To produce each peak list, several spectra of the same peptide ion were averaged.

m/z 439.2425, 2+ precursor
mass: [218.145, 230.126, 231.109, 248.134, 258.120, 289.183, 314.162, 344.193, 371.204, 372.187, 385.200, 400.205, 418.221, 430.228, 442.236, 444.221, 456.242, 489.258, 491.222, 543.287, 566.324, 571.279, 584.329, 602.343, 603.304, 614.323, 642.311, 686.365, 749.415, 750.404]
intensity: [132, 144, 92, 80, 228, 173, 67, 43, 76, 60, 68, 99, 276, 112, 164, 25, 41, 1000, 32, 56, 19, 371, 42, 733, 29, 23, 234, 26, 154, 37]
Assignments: 489.258 y5; 602.343 y6; 571.279 b5-H2O; 418.221 y4; 642.311 b6-H2O; 258.120 b2-H2O; 289.183 y3; 442.236 b4-H2O; 749.415 y7; 218.145 y2; 430.228 prec-H2O²⁺; 400.205 y4-H2O; 248.134 a2; 371.204 b3-H2O; 385.200 int(IAEA); 314.162 int(IAE); 372.187 b3-NH3; 584.329 y6-H2O
Proposed sequence: QFIAEAAK (confidence 99%)
Formula: C40H64N10O12 | Theoretical neutral mass: 876.4705 Da | Explained intensity: 88% | Bonds covered: 6 of 7 | Order not shown by the fragments: A7-K8

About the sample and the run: The sample was prepared from Zea mays. The data were collected using CID fragmentation.